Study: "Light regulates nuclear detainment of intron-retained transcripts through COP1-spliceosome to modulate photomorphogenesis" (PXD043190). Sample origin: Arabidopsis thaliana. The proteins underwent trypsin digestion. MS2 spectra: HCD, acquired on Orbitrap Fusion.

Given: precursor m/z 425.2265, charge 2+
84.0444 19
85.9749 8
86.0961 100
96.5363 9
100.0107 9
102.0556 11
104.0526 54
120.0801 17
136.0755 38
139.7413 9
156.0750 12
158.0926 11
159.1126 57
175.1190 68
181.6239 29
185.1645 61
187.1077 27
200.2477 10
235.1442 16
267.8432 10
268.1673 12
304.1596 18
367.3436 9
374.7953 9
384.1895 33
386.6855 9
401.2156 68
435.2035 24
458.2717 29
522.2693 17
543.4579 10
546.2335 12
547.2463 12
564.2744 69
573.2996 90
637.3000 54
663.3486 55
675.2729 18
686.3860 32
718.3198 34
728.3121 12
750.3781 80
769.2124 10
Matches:
1) VSVYPER 0.99
Chemical formula: C38H60N10O12
Precursor mass error: -0.9 ppm
Cleavages seen: 6 of 6
Measured neutral mass: 848.438 Da
Peak annotations:
ion	m/z
y6	750.3781
y4	564.2744
y3	401.2156
y1	175.1190
a2	159.1126
y5	663.3486
immonium Y	136.0755
y3-NH3	384.1895
b2	187.1077
immonium E-H2O	84.0444
y2	304.1596
b3-H2O	268.1673
y4-NH3	547.2463
y1-NH3	158.0926
immonium E	102.0556